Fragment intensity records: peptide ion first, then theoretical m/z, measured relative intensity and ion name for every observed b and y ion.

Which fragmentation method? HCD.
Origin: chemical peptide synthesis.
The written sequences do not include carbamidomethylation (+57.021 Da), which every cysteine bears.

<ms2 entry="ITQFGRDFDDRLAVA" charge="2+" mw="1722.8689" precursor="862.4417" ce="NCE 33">
<moz>189.123 343.198 529.346 644.373 703.389 768.384 817.918 818.416 906.468 1080.511 1195.538</moz>
<intensity>138 171 662 999 178 341 279 478 211 866 436</intensity>
<annotation>"y2+" "b3+" "y5+" "y6+" "b6+" "b13++" "b14++" "b7+" "y8+" "b9+" "b10+"</annotation>
</ms2>

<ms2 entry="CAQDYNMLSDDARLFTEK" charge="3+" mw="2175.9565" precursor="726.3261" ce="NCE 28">
<moz>147.113 232.075 276.155 360.134 377.203 432.751 475.161 490.264 524.271 547.777 591.293 647.836 713.356 770.377 851.909 864.494 900.888 909.422 973.452 1008.970 1094.548 1181.580 1294.664</moz>
<intensity>168 531 29 269 98 167 120 42 31 33 209 221 267 415 491 84 49 895 999 219 51 225 97</intensity>
<annotation>"y1+" "b2+" "y2+" "b3+" "y3+" "y7++" "b4+" "y8++" "y4+" "y9++" "y10++" "y11++" "y12++" "y13++" "y14++" "y7+" "b15++" "y15++" "y16++" "y17++" "y9+" "y10+" "y11+"</annotation>
</ms2>

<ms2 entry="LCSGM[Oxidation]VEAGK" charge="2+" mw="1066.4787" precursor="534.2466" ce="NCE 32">
<moz>147.113 204.134 274.122 275.171 325.663 361.154 397.689 404.214 477.705 503.282 565.211 650.318 707.339 794.371 954.402</moz>
<intensity>64 99 352 190 10 13 8 140 293 96 10 55 224 999 261</intensity>
<annotation>"y1+" "y2+" "b2+" "y3+" "y6++" "b3+" "y8++" "y4+" "y9++" "y5+" "b5+" "y6+" "y7+" "y8+" "y9+"</annotation>
</ms2>

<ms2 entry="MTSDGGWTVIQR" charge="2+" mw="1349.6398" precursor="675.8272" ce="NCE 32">
<moz>175.119 233.095 303.178 320.127 401.732 416.262 435.154 492.176 515.330 549.197 559.783 610.307 616.378 735.277 802.457 836.324 859.478 916.500 1031.527 1118.559 1219.607</moz>
<intensity>247 451 297 19 13 450 56 11 319 18 33 26 878 17 349 12 380 721 460 999 223</intensity>
<annotation>"y1+" "b2+" "y2+" "b3+" "y6++" "y3+" "b4+" "b5+" "y4+" "b6+" "y10++" "y11++" "y5+" "b7+" "y6+" "b8+" "y7+" "y8+" "y9+" "y10+" "y11+"</annotation>
</ms2>

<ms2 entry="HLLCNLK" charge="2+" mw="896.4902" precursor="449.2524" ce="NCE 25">
<moz>147.113 251.150 260.197 262.636 319.658 364.234 374.240 376.200 524.265 534.270 638.308 647.354 751.392 760.439</moz>
<intensity>276 660 67 12 34 70 55 10 66 132 343 999 238 719</intensity>
<annotation>"y1+" "b2+" "y2+" "b4++" "b5++" "b3+" "y3+" "b6++" "b4+" "y4+" "b5+" "y5+" "b6+" "y6+"</annotation>
</ms2>